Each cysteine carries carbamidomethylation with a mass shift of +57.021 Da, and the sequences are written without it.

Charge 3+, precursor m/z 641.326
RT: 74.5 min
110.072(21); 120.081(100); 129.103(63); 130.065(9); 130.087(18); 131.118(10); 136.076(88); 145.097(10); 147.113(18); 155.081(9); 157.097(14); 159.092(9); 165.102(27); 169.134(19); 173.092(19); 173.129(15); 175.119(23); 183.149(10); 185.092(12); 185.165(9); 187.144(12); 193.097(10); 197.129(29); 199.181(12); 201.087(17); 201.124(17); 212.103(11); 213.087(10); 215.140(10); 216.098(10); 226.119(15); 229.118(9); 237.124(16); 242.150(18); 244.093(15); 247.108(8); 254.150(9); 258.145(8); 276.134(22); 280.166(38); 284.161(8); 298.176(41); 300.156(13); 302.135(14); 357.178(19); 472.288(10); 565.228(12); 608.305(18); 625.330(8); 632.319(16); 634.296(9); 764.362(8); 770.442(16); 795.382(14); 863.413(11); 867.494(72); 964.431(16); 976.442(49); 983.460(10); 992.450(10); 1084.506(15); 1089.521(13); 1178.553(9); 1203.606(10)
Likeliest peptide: VGYTAEVLLPDKACEEK - 90%
Modifications: only the fixed ones
Share of listed intensity explained: 28%
Species: Mus musculus
Fragment annotation: a2 = 129.103, y1-NH3 = 130.087, Imm-Y = 136.076, y1 = 147.113, b2 = 157.097, y2-H2O = 258.145, AEV internal = 300.156, TAE internal = 302.135, y4 = 565.228, y16+++ = 608.305, y6 = 764.362, y8 = 976.442, y9 = 1089.521

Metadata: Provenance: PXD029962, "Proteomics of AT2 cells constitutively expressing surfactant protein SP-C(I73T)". The sample was taken from Mus musculus. Experimental condition: strain: C57BL/6J; material: isolated lung alveolar type 2 cells; genotype: wild type (WT/CreERT). The proteins were cleaved with trypsin. The mass spectrometer used was Q Exactive HF, with HCD as the fragmentation method.